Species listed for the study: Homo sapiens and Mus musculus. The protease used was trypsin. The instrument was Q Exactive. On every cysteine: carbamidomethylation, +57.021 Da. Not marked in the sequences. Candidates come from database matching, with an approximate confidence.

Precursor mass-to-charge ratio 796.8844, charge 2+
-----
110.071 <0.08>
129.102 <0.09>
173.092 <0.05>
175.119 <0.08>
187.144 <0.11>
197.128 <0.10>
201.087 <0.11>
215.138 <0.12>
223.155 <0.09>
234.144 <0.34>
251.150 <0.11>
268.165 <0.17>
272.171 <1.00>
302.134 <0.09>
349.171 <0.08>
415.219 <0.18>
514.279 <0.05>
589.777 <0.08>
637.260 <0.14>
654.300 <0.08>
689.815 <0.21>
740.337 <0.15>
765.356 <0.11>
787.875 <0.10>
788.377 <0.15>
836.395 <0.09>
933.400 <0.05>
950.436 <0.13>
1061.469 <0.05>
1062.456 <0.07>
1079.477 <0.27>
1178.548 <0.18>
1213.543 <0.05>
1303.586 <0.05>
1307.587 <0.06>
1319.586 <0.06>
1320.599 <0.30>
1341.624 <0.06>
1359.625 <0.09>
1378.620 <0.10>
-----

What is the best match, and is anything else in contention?
LTAEVENAKCQN[+0.9840]SK
Probability: 0.99

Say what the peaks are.
234.144 is y2 | 349.171 is y3 | 637.260 is y5 | 765.356 is y6 | 836.395 is y7 | 950.436 is y8 | 1079.477 is y9 | 1178.548 is y10 | 589.777 is y10²⁺ | 1307.587 is y11 | 654.300 is y11²⁺ | 1378.620 is y12 | 689.815 is y12²⁺ | 740.337 is y13²⁺ | 215.138 is b2 | 415.219 is b4 | 1359.625 is b12 | 129.102 is y1-H2O | 933.400 is y8-NH3 | 1061.469 is y9-H2O | 1062.456 is y9-NH3 | 197.128 is b2-H2O | 268.165 is b3-H2O | 187.144 is a2 | 787.875 is precursor-H2O²⁺ | 788.377 is precursor-NH3²⁺ | 173.092 is int. TA | 201.087 is int. AE | 302.134 is int. TAE